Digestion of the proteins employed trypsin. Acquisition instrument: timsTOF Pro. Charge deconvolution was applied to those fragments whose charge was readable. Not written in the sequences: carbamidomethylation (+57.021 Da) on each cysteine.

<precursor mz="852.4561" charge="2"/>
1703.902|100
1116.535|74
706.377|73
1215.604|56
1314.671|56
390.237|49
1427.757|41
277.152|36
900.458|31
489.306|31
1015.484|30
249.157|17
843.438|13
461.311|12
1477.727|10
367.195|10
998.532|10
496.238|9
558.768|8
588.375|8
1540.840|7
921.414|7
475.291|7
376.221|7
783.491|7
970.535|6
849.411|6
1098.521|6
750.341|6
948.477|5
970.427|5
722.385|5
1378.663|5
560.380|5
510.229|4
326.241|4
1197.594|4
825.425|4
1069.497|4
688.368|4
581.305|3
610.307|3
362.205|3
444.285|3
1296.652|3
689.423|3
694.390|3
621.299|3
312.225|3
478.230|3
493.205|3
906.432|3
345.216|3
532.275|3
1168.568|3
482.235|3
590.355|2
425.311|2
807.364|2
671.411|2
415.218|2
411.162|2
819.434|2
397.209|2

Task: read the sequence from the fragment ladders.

From precursor m/z 852.4561 and charge 2+, the neutral mass comes to 1702.898 Da.

Take water plus a proton (19.018) as the start and read the y series from the C-terminus:
y ion 367.195: +348.177 = a gap, not read here
y ion 496.238: +129.043 = E
y ion 706.377: +210.139 = tentatively L/I + P, order unknown
y ion 843.438: +137.061 = H
y ion 900.458: +57.020 = G
y ion 1015.484: +115.026 = D
y ion 1116.535: +101.051 = T
y ion 1215.604: +99.069 = V
y ion 1314.671: +99.067 = V
y ion 1427.757: +113.086 = L/I
y ion 1540.840: +113.083 = L/I
Gap from the last y ion to MH+: 163.06 = Y

The b ions, taken from the N-terminus, build up from a proton (1.007):
b2 277.152: +276.145 = tentatively L/I + Y, order unknown
b3 390.237: +113.085 = L/I
b4 489.306: +99.069 = V
b5 588.375: +99.069 = V
b6 689.423: +101.048 = T
b ion 998.532: +309.109 = a gap, not read here

Putting the steps together: YLLVVTDGH[gap 210.139]E[gap 348.177]. This is not a full sequence. Mass does not tell L from I, so L stands for either.

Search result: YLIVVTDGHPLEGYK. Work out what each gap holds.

PL weighs 210.137, for the gap of 210.139.
GYK weighs 348.180, for the gap of 348.177.
Whole peptide: calculated 1702.893 Da, measured 1702.898.

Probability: 0.99
Peak labels: precursor = 1703.902, y10 = 1116.535, y6 = 706.377, y11 = 1215.604, y12 = 1314.671, b3 = 390.237, y13 = 1427.757, b2 = 277.152, y8 = 900.458, b4 = 489.306, y9 = 1015.484, a2 = 249.157, y7 = 843.438, a4 = 461.311, y3 = 367.195, b9 = 998.532, y4 = 496.238, y10++ = 558.768, b5 = 588.375, y14 = 1540.840, a9 = 970.535, y10-H2O = 1098.521, a5 = 560.380, internal LIV = 326.241, y11-H2O = 1197.594, y7-H2O = 825.425, y6-H2O = 688.368, y12-H2O = 1296.652, b6 = 689.423, y4-H2O = 478.230, internal LIVV = 425.311, b6-H2O = 671.411, internal VVTD = 415.218, internal TDGH = 411.162, internal PLEG = 397.209